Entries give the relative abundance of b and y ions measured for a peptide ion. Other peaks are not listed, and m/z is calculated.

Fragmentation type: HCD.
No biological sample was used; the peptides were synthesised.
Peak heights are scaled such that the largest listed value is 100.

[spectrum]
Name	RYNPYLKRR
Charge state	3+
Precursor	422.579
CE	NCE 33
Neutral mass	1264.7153
[434.215, 100] <b3>|[175.119, 58] <y1>|[555.314, 23] <y8^2+>|[473.783, 13] <y7^2+>|[546.309, 12] <b8^2+>|[694.331, 9] <b5>|
[572.399, 7] <y4>|[459.315, 7] <y3>|[320.172, 7] <b2>|[416.761, 6] <y6^2+>|[230.161, 5] <y3^2+>|[935.510, 4] <b7>

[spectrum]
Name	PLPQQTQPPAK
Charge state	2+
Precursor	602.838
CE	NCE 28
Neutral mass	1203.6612
[497.769, 100] <y9^2+>|[994.532, 19] <y9>|[147.113, 8] <y1>|[211.144, 8] <b2>|[412.255, 6] <y4>|[554.311, 5] <y10^2+>|
[769.420, 5] <y7>|[449.243, 2] <y8^2+>

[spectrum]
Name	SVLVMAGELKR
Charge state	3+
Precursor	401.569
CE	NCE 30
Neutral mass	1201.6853
[804.440, 100] <y7>|[673.399, 83] <y6>|[602.362, 51] <y5>|[402.723, 45] <y7^2+>|[187.108, 33] <b2>|[452.258, 18] <y8^2+>|
[337.203, 18] <y6^2+>|[175.119, 15] <y1>|[416.298, 11] <y3>|[508.800, 9] <y9^2+>|[903.508, 9] <y8>|[301.685, 6] <y5^2+>|
[300.192, 5] <b3>|[545.341, 5] <y4>|[787.402, 5] <b8>|[303.214, 4] <y2>|[208.653, 1] <y3^2+>

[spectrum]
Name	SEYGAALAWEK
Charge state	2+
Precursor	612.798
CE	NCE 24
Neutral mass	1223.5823
[217.082, 100] <b2>|[1008.515, 93] <y9>|[845.452, 82] <y8>|[504.761, 51] <y9^2+>|[717.393, 40] <y6>|[533.272, 26] <y4>|
[646.356, 24] <y5>|[788.430, 21] <y7>|[380.145, 16] <b3>|[462.235, 15] <y3>|[508.204, 9] <b5>|[276.155, 8] <y2>|
[147.113, 7] <y1>|[437.167, 6] <b4>|[579.241, 5] <b6>|[692.325, 3] <b7>|[763.362, 3] <b8>|[569.282, 1] <y10^2+>|
[949.441, 1] <b9>|[1078.484, 1] <b10>|[394.719, 1] <y7^2+>|[1137.557, 1] <y10>

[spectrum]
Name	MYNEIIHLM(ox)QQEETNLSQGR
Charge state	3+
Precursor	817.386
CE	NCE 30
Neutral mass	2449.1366
[775.406, 100] <y7>|[447.231, 95] <y4>|[904.448, 92] <y8>|[1033.491, 87] <y9>|[1078.524, 74] <y18^2+>|[295.111, 65] <b2>|
[843.897, 64] <y14^2+>|[674.358, 62] <y6>|[560.315, 51] <y5>|[1161.543, 40] <b9>|[1161.549, 40] <y10>|[900.439, 36] <y15^2+>|
[1021.502, 34] <y17^2+>|[1289.602, 32] <b10>|[1289.608, 32] <y11>|[409.154, 31] <b3>|[956.981, 31] <y16^2+>|[1160.055, 29] <y19^2+>|
[232.140, 27] <y2>|[901.424, 25] <b7>|[538.197, 23] <b4>|[1014.508, 21] <b8>|[360.199, 20] <y3>|[175.119, 18] <y1>|
[1436.643, 15] <y12>|[1549.728, 8] <y13>|[651.281, 7] <b5>

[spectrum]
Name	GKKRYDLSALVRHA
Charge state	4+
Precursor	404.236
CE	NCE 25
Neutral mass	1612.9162
[476.941, 100] <y12^3+>|[510.285, 79] <b9^2+>|[482.283, 65] <y4>|[508.963, 45] <b13^3+>|[383.215, 33] <y3>|[566.827, 25] <b10^2+>|
[474.767, 23] <b8^2+>|[374.709, 18] <b6^2+>|[463.277, 17] <b12^3+>|[595.367, 17] <y5>|[298.187, 15] <y5^2+>|[186.124, 13] <b2>|
[694.412, 12] <b12^2+>|[431.251, 12] <b7^2+>|[433.764, 10] <y8^2+>|[377.222, 10] <y7^2+>|[666.405, 10] <y6>|[241.645, 9] <y4^2+>|
[434.242, 9] <y11^3+>|[227.114, 7] <y2>|[333.706, 7] <y6^2+>|[378.221, 5] <b10^3+>|[753.437, 4] <y7>|[572.809, 3] <y10^2+>|
[235.664, 2] <b4^2+>|[317.195, 2] <b5^2+>|[491.277, 2] <y9^2+>|[1019.563, 2] <b9>|[316.847, 2] <b8^3+>|[519.639, 2] <y13^3+>|
[192.111, 1] <y3^2+>

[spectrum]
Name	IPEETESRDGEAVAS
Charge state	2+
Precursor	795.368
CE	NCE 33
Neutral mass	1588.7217
[657.794, 100] <b12^2+>|[1379.592, 53] <y13>|[622.276, 46] <b11^2+>|[177.087, 45] <y2>|[1121.507, 39] <y11>|[1250.550, 38] <y12>|
[1314.581, 33] <b12>|[211.144, 32] <b2>|[738.826, 32] <y14^2+>|[1476.645, 27] <y14>|[891.417, 25] <y9>|[707.328, 23] <b13^2+>|
[1020.459, 18] <y10>|[340.187, 18] <b3>|[1243.544, 17] <b11>|[469.229, 14] <b4>|[106.050, 13] <y1>|[1413.649, 11] <b13>|
[742.847, 10] <b14^2+>|[804.385, 6] <y8>|[276.155, 5] <y3>|[570.277, 5] <b5>|[1057.480, 5] <b9>|[699.320, 5] <b6>|
[529.243, 4] <b9^2+>|[942.453, 3] <b8>|[557.754, 3] <b10^2+>|[1114.501, 2] <b10>|[347.193, 2] <y4>

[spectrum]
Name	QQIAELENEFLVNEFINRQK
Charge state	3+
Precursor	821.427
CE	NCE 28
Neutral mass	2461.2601
[1047.037, 100] <y17^2+>|[946.997, 80] <y15^2+>|[1011.518, 71] <y16^2+>|[890.455, 56] <y14^2+>|[1103.579, 53] <y18^2+>|[1048.553, 47] <y8>|
[257.124, 40] <b2>|[825.934, 32] <y13^2+>|[1147.622, 18] <y9>|[805.468, 16] <y6>|[545.315, 16] <y4>|[370.208, 13] <b3>|
[704.391, 10] <y11^2+>|[658.399, 10] <y5>|[1260.706, 9] <y10>|[524.780, 9] <y8^2+>|[934.510, 9] <y7>|[574.315, 8] <y9^2+>|
[1407.774, 6] <y11>|[768.912, 6] <y12^2+>|[630.857, 6] <y10^2+>|[431.272, 4] <y3>|[147.113, 3] <y1>|[812.415, 3] <b7>|
[275.171, 3] <y2>|[1158.585, 3] <b19^2+>|[570.288, 3] <b5>|[441.246, 3] <b4>|[1167.608, 3] <y19^2+>|[1094.555, 3] <b18^2+>|
[403.238, 2] <y6^2+>|[467.759, 2] <y7^2+>|[683.372, 1] <b6>|[1536.817, 1] <y12>|[1055.500, 1] <b9>|[1650.860, 1] <y13>|
[329.703, 1] <y5^2+>

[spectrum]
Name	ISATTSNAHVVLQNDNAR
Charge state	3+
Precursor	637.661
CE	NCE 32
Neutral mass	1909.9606
[899.446, 100] <y17^2+>|[929.480, 70] <y8>|[855.930, 64] <y16^2+>|[201.123, 52] <b2>|[830.411, 51] <y7>|[820.411, 40] <y15^2+>|
[769.887, 38] <y14^2+>|[1028.548, 37] <y9>|[719.363, 28] <y13^2+>|[360.199, 24] <y3>|[175.119, 24] <y1>|[717.327, 17] <y6>|
[589.269, 17] <y5>|[1165.607, 14] <y10>|[883.427, 9] <b9>|[583.307, 9] <y10^2+>|[272.160, 9] <b3>

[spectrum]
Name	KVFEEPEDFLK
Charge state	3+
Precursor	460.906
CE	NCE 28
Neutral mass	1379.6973
[374.697, 100] <y6^2+>|[748.388, 92] <y6>|[633.324, 74] <b5>|[504.282, 51] <b4>|[522.292, 49] <y4>|[651.335, 41] <y5>|
[147.113, 28] <y1>|[407.265, 21] <y3>|[260.197, 16] <y2>|[375.239, 13] <b3>|[365.692, 11] <b6^2+>|[228.171, 8] <b2>|
[730.377, 6] <b6>|[859.420, 5] <b7>|[974.447, 3] <b8>